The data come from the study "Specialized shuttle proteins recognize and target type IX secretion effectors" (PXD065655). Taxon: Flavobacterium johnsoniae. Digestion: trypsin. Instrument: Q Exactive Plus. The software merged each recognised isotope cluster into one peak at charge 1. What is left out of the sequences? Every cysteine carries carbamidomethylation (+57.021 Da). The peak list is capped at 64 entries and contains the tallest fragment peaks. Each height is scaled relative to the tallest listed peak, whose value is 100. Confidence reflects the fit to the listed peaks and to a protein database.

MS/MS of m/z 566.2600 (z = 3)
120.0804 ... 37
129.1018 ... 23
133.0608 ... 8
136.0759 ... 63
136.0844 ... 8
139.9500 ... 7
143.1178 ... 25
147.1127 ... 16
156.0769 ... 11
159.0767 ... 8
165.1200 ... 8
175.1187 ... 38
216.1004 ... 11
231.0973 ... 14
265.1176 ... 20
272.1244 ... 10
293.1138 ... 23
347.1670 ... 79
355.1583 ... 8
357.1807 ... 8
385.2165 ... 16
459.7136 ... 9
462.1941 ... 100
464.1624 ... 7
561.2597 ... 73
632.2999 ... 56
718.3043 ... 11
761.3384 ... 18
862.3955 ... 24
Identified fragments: y1 at 175.12 | y3 at 347.17 | y4 at 462.19 | y5 at 561.26 | y6 at 632.30 | y7 at 761.34 | y8 at 862.40 | b2 at 293.11 | b7-H2O at 718.30 | a2 at 265.12 | int TE at 231.10 | int AEA at 272.12 | immonium Y at 136.08
Call: YEAEAATVTEAVN(deam)GDR
Posterior probability: 0.99
Mods: deamidation on N13
Chemical formula: C70H109N19O30
Monoisotopic mass: 1695.7588 Da
Precursor error: -0.4 ppm
Matched intensity: 72%
Cleavages seen: 8 of 15
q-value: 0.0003
Measured neutral mass: 1695.758 Da
Order not shown by the fragments: Y1-E2, A3-V8, G14-D15